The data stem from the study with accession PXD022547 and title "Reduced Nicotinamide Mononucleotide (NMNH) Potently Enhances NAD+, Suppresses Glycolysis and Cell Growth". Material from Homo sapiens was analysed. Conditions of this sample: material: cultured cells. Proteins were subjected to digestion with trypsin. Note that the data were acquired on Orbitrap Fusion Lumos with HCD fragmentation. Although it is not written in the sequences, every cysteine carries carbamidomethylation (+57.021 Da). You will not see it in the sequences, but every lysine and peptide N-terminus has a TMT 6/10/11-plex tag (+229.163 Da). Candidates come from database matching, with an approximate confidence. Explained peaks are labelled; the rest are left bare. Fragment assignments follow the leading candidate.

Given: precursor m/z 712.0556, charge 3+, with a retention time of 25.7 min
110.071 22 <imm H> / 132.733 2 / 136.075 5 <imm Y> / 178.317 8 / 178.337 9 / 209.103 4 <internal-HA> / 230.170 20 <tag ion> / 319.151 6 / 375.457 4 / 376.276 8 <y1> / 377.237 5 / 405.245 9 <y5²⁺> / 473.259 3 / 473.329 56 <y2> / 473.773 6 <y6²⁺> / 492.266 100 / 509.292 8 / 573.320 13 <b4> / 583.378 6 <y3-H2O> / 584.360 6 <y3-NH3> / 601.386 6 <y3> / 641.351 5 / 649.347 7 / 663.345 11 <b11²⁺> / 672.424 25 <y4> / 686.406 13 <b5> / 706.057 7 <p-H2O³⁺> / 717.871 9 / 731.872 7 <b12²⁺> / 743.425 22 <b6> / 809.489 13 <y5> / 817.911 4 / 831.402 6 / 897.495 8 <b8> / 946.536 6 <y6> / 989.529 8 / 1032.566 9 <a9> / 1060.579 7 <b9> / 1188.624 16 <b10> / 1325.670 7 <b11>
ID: AGSQLGPGYQHHAQPK
Assignment confidence: 99%
Alternative assignments: -
PTMs: only the fixed ones; Mass error: -1.7 ppm; Explained intensity: 63%; Backbone bonds with an ion: 11 of 15; Source protein: Kinesin-like protein KIF23 (KIF23, Q02241); Residues: 941-956; Species: Homo sapiens; Measured neutral mass: 2133.145 Da